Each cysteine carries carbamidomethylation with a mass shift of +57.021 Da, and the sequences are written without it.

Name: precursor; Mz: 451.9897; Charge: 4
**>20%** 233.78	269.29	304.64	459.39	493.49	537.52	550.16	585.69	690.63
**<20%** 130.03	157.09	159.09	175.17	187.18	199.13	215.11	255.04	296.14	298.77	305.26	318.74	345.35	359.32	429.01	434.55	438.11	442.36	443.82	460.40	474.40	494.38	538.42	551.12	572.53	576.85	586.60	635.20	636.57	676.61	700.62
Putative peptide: GHRDAVALERPEDLAR
Probability correct: 0.99
Modifications: none
Calculated mass: 1803.9340 Da
Error: -2.4 ppm
Backbone bonds with an ion: 10 of 15
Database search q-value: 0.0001
Protein's organism: Methylorubrum extorquens
Fragment assignments: y1 (175.17), b4++ (233.78), b5++ (269.29), y3 (359.32), y7++ (429.01), y4 (474.40), y8++ (493.49), b5 (537.52), y9++ (550.16), y10++ (585.69), y11++ (635.20), b6 (636.57), y6 (700.62)

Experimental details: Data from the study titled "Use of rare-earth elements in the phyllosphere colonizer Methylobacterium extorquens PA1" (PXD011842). organism=Methylorubrum extorquens PA1. Experimental condition: strain: PA1; material: bacterial cells. Proteolysis was carried out with trypsin. For these measurements the instrument was Orbitrap Fusion and fragmentation was done by HCD. Low-resolution MS/MS; allow 0.5 m/z on fragment masses.